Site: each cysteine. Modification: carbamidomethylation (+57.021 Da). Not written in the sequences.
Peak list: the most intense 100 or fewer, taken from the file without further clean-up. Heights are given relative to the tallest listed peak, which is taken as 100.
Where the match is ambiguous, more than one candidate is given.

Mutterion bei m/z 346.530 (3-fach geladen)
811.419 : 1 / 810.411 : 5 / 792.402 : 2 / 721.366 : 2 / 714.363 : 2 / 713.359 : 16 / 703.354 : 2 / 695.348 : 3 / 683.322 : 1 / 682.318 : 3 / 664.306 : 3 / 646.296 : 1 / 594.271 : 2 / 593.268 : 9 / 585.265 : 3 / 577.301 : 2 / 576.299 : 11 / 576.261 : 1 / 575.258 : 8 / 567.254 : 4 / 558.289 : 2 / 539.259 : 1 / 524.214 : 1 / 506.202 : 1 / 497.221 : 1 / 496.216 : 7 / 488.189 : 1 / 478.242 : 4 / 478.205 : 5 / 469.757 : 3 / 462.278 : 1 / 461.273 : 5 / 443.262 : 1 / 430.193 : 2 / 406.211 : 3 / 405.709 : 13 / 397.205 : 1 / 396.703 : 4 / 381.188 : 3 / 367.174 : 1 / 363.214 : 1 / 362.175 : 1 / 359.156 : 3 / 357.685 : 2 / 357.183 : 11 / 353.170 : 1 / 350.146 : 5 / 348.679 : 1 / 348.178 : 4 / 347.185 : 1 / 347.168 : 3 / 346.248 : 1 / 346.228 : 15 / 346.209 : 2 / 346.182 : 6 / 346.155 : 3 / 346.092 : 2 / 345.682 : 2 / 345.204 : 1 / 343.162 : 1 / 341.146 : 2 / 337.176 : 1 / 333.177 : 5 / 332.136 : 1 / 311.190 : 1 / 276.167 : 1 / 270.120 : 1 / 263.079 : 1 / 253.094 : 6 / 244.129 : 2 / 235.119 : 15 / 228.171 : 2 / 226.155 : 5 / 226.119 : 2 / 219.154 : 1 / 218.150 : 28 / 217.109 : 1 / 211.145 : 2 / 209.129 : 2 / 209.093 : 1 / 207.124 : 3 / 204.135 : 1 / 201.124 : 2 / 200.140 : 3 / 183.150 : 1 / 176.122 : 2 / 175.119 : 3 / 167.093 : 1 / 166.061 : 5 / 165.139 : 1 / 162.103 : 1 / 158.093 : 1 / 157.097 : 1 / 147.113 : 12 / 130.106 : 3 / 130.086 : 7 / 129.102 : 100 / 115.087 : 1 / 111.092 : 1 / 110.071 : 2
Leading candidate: VKPHDKDAK, 0.99
Calculated mass: 1036.5665 Da; Share of listed intensity explained: 69%; Protein match: Serine/threonine-protein phosphatase 5 (PPP5C, P53041); Taxon: Homo sapiens; Precursor neutral mass: 1036.568 Da; Residues the ladder does not order: none
Identified fragments: 110.071 -> imm(H), 129.102 -> y1-H2O, 130.086 -> y1-NH3, 130.106 -> y1-H2O iso1, 147.113 -> y1, 167.093 -> y3^2, 200.140 -> y2-H2O, 201.124 -> y2-NH3, 211.145 -> b2-NH3, 218.150 -> y2, 219.154 -> y2 iso1, 228.171 -> b2, 333.177 -> y3, 348.178 -> y6-H2O^2, 348.679 -> y6-H2O^2 iso1, 350.146 -> int(PHD), 357.183 -> y6^2, 357.685 -> y6^2 iso1, 359.156 -> int(DKD), 363.214 -> int(KPH), 381.188 -> int(HDK), 396.703 -> y7-H2O^2, 397.205 -> y7-H2O^2 iso1, 405.709 -> y7^2, 406.211 -> y7^2 iso1, 430.193 -> int(DKDA), 443.262 -> y4-H2O, 461.273 -> y4, 462.278 -> y4 iso1, 469.757 -> y8^2, 478.242 -> int(KPHD), 496.216 -> int(HDKD), 497.221 -> int(HDKD) iso1, 558.289 -> y5-H2O, 576.299 -> y5, 577.301 -> y5 iso1, 593.268 -> int(PHDKD), 594.271 -> int(PHDKD) iso1, 664.306 -> int(PHDKDA), 695.348 -> y6-H2O, 713.359 -> y6, 714.363 -> y6 iso1, 792.402 -> y7-H2O, 810.411 -> y7, 811.419 -> y7 iso1

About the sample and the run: The sample originates from Homo sapiens. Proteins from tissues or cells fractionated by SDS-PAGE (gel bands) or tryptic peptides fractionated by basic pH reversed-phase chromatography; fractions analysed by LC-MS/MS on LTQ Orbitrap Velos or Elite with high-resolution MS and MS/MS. Sample details: clinical group: histologically normal; time: adult; material: liver; extract: SDS-PAGE gel protein fractionation; method: gel fractionation, LTQ Orbitrap Elite; fraction: 10. Protease for the digest: trypsin. Fragment ions were generated by HCD.